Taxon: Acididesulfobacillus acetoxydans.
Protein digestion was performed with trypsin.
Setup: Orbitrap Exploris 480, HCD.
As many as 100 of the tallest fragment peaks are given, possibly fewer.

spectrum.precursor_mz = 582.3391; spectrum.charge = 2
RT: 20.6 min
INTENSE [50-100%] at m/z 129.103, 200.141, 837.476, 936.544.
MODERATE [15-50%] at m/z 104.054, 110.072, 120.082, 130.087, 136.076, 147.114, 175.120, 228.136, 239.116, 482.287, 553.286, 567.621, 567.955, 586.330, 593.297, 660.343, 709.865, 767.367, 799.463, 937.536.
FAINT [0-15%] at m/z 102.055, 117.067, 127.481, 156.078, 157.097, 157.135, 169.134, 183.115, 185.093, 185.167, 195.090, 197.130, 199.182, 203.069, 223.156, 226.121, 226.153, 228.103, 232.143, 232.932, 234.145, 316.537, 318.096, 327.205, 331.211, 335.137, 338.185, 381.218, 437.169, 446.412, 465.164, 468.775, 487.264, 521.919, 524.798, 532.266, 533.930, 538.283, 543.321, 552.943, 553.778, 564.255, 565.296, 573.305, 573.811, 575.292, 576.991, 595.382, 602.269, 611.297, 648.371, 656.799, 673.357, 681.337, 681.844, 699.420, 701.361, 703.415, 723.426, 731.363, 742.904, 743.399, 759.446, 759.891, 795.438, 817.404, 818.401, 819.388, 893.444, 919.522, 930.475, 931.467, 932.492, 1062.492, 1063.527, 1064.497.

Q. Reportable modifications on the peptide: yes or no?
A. No, none.

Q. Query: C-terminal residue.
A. Histidine, written H.

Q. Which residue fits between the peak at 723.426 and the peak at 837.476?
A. The spacing of 114.050 matches asparagine (N), whose residue mass is 114.043.

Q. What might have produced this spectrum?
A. {"NIVNQLGLRH": "98%"}

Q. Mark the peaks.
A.
ion	m/z
immonium H	110.07
y1	156.08
a2	200.14
b2	228.14
b3	327.21
y8++	468.78
y4	482.29
y6	723.43
y7	837.48
y8-NH3	919.52
y8	936.54

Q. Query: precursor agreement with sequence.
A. The m/z should be 582.3358 in theory, so the error is +5.6 ppm.

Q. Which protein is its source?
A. Small ribosomal subunit protein uS15 (rpsO, A0A8S0VY29), residues 79 to 88.

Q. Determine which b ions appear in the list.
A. b2 and b3.

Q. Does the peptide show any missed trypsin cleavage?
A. 1, located after R9.